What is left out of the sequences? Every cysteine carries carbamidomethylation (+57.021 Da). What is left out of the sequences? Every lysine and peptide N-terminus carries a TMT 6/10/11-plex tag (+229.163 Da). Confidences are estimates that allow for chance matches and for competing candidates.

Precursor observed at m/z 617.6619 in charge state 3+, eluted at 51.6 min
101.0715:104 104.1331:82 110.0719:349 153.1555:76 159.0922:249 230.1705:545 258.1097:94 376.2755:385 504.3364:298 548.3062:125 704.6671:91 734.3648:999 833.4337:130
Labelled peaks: y1 +K 376.2755; y2 +Q 504.3364; b3 +GFN 548.3062; b5 +AD 734.3648; b6 +V 833.4337; internal QE 258.1097; imm. Q 101.0715; imm. W 159.0922; tag ion 230.1705
Leading candidate: GFNADVQEAWQK (confidence 90%)
Modified residues: only the fixed ones | Formula: C78[13C]8H129N19[15N]2O24 | Theoretical neutral mass: 1849.9728 Da | Precursor error: -4.8 ppm | Cleavages seen: 5 of 11 | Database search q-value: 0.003 | Source protein: Hemoglobin subunit beta-1 (ba1, Q90486) | Organism: Danio rerio | Order taken from the database: G1-N3, A4-D5, Q7-W10

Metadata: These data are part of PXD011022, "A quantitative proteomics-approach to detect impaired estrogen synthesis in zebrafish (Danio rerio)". The sample is from Danio rerio. Conditions of this sample: material: liver; time: 21 days exposure. Protein cleavage by trypsin. The instrument was Q Exactive.